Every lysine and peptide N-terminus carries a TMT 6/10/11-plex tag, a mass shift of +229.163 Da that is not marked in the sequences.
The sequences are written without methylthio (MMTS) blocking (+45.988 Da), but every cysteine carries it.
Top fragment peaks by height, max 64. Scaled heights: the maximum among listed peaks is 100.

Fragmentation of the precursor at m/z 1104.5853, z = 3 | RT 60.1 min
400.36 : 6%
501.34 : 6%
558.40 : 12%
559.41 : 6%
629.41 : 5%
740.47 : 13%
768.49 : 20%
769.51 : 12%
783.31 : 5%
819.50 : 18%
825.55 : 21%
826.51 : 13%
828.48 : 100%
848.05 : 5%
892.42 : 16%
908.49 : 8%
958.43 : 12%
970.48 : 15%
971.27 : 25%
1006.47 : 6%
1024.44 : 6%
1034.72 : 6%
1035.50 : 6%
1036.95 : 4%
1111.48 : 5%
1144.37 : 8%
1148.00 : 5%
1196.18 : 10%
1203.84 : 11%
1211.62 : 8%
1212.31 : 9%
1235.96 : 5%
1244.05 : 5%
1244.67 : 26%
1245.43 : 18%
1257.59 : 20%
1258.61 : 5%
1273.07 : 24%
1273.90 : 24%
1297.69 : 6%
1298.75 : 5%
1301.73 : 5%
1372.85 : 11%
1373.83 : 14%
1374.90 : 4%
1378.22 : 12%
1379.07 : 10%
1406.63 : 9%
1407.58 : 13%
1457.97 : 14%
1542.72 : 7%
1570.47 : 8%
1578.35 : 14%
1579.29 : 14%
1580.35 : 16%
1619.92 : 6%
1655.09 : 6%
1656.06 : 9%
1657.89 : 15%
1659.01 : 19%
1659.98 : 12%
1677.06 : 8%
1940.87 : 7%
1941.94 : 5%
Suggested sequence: GLTGPIGPPGPAGAP(ox)GDKGESGPSGPAGPTGAR [fair]
Precursor neutral mass: 3310.734 Da
Peak identities: 1273.07 y27²⁺ | 825.55 b7 | 768.49 b6 | 1659.01 b17 isotope | 1657.89 b17 | 970.48 y19²⁺ | 826.51 b7 isotope | 558.40 b4 or y6 | 769.51 b6 isotope | 1372.85 b14 | 1406.63 y30²⁺ or b28²⁺ | 1655.09 y16 | 400.36 b2 | 1024.44 y12 | 1034.72 y21²⁺ | 1297.69 y15 | 1111.48 y13 | 1244.05 y26²⁺ | 629.41 y7 | 1298.75 y15 isotope | 1301.73 b13 | 783.31 y9 | 1036.95 b19²⁺

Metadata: Species of origin: Homo sapiens. The digesting enzyme was trypsin. Data were collected with CID fragmentation on Orbitrap Fusion Lumos. MS2 resolution: low (0.5 m/z tolerance).